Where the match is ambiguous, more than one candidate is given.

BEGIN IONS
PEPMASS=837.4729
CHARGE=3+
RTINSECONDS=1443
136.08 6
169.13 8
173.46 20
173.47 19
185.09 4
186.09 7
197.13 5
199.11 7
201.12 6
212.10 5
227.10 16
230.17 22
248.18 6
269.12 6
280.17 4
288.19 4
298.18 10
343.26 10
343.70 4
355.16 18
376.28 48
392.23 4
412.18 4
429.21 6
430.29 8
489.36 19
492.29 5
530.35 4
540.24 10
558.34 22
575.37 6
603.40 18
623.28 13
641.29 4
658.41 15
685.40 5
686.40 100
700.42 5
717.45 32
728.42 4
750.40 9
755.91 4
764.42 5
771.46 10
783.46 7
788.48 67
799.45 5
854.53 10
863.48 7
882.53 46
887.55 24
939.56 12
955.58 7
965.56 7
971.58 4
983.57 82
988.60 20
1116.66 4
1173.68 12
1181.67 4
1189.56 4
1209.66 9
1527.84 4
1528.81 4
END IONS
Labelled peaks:
376.28 → y1
489.36 → y2
603.40 → y3
717.45 → y4
788.48 → y5
887.55 → y6
988.60 → y7
1116.66 → y8
1173.68 → y9
1527.84 → y12
764.42 → y12(2+)
343.26 → b1
430.29 → b2
558.34 → b3
686.40 → b4
783.46 → b5
882.53 → b6
983.57 → b7
1209.66 → b9
700.42 → y4-17
771.46 → y5-17
971.58 → y7-17
755.91 → y12-17(2+)
965.56 → b7-18
530.35 → a3
658.41 → a4
854.53 → a6
955.58 → a7
1181.67 → a9
169.13 → int. PV-28
186.09 → int. QG
197.13 → int. PV
199.11 → int. TP
201.12 → int. VT
227.10 → int. PE
280.17 → int. PVT-18
298.18 → int. PVT
355.16 → int. PEQ
412.18 → int. PEQG
540.24 → int. PEQGQ
641.29 → int. PEQGQT
230.17 → cleaved tag
Candidate: (tmt)-ISQQPVTPEQGQTVANNIK(tmt) (confidence 99%)
Elemental formula: C103[13C]8H186N28[15N]2O35; Theoretical neutral mass: 2509.3906 Da; Precursor mass error: +2.5 ppm; Explained intensity: 82%; Cleavages seen: 17 of 18; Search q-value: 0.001; From protein: GTP-binding protein rho1-like protein (CTHT_0013650, G0S1H8); Position in protein: 135-153; Protein's organism: Chaetomium thermophilum

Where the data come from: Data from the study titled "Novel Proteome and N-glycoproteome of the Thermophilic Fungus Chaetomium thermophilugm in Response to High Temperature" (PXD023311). Sampled organism(s): Thermochaetoides thermophila. Sample conditions: strain: CGMCC 3.17990; material: mycelium; medium: CCM medium; time: 3 days growth; temperature: 30, 50 and 55 °C mixed in one TMT set; fraction: 4. Proteolysis was carried out with trypsin. Instrument used: Q Exactive Plus. Fragmentation used: HCD.